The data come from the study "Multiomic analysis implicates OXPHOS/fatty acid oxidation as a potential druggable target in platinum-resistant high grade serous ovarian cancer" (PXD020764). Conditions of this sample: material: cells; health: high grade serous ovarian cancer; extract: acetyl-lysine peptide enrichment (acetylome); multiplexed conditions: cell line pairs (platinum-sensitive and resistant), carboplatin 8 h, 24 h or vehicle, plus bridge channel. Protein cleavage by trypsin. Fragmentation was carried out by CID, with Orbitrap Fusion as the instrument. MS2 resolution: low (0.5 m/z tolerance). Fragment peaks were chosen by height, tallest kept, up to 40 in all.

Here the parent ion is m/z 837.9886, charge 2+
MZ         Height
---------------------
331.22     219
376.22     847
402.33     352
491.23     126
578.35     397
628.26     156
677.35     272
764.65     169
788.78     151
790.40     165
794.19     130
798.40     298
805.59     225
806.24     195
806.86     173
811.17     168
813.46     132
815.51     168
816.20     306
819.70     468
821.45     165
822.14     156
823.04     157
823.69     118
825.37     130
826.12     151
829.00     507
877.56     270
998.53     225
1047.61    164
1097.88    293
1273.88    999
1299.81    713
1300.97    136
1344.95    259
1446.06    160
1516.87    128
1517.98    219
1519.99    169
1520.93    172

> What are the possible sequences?
[TMT6plex]-TAPEK[Acetyl]SLVSDK[TMT6plex] (high)

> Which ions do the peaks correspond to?
376.22 y_1, 491.23 y_2, 578.35 y_3, 677.35 y_4, 790.40 y_5, 877.56 y_6, 1047.61 y_7, 1273.88 y_9, 1344.95 y_10, 331.22 b_1, 402.33 b_2, 628.26 b_4, 798.40 b_5, 998.53 b_7, 1097.88 b_8, 1299.81 b_10, 829.00 precursor-H2O^2, 1300.97 b_10 iso1

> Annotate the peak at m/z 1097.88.
m/z 1097.88 = b_8; the first 8 residues (TAPEKSLV), charge 1+.

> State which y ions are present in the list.
y1, y2, y3, y4, y5, y6, y7, y9 and y10.

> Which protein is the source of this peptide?
Ladinin-1 (LAD1, O00515), residues 189 to 199.